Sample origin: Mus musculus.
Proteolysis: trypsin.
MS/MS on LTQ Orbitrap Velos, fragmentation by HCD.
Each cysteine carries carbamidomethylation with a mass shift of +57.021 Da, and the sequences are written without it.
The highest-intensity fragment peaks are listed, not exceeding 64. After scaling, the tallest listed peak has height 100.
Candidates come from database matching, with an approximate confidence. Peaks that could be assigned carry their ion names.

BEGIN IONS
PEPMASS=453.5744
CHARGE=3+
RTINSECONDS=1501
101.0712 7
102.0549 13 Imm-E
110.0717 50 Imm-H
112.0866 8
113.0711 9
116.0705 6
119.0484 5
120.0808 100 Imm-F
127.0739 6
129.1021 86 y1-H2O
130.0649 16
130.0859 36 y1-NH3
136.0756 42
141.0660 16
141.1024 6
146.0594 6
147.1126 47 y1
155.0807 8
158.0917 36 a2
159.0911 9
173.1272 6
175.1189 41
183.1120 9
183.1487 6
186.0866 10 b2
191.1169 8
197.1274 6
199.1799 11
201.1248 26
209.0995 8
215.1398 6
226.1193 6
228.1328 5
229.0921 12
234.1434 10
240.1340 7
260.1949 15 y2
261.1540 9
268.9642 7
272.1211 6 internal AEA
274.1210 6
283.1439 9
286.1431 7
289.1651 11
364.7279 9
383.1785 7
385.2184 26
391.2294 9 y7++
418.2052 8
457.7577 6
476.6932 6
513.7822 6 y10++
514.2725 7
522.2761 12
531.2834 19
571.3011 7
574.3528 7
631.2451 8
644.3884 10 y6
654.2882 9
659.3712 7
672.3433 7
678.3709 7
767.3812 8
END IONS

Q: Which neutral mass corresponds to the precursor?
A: Subtract 1.00728 from the m/z and multiply the result by 3: 1357.701 Da.

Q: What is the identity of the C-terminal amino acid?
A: K = lysine.

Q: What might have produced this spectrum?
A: NAFGSTHAEALLK (confident)

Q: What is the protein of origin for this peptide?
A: Neurobeachin (Nbea, Q9EPN1), residues 2074 to 2086.